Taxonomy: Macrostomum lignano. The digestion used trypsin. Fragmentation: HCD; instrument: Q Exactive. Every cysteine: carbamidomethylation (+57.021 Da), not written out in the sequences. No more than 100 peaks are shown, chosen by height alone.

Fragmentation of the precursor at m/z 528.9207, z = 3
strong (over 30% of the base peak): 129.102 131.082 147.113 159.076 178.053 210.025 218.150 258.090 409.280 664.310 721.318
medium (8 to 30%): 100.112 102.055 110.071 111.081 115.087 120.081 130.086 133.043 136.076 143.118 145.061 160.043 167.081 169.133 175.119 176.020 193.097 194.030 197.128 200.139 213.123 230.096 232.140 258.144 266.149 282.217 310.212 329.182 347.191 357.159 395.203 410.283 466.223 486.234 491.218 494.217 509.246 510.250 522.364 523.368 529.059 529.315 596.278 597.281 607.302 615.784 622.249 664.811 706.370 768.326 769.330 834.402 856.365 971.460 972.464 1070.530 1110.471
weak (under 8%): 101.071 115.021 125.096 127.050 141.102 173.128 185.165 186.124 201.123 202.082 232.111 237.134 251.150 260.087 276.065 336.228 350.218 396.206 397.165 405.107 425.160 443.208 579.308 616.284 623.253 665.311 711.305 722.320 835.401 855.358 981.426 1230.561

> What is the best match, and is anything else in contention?
SAVPCVHIVCDEAK (almost certain)

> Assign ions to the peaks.
159.076 b2; 131.082 a2; 129.102 y1-H2O; 664.310 y11^2; 147.113 y1; 218.150 y2; 721.318 y6; 494.217 int. PCVH; 971.460 y8; 357.159 int. VPC; 130.086 y1-NH3; 834.402 y7; 664.811 y11^2+i; 622.249 y5; 110.071 imm. H; 607.302 int. PCVHI; 615.784 y10^2; 1070.530 y9; 486.234 y8^2; 258.144 b3; 102.055 imm. E; 200.139 y2-H2O; 510.250 int. CVHI; 347.191 y3; 972.464 y8+i; 706.370 int. PCVHIV; 133.043 imm. C(cam); 329.182 y3-H2O; 350.218 int. VHI; 397.165 int. CVH; 722.320 y6+i; 665.311 y11^2+2i; 835.401 y7+i; 201.123 y2-NH3; 616.284 y10^2+i; 405.107 int. CDE; 623.253 y5+i; 1230.561 y10; 443.208 y11^3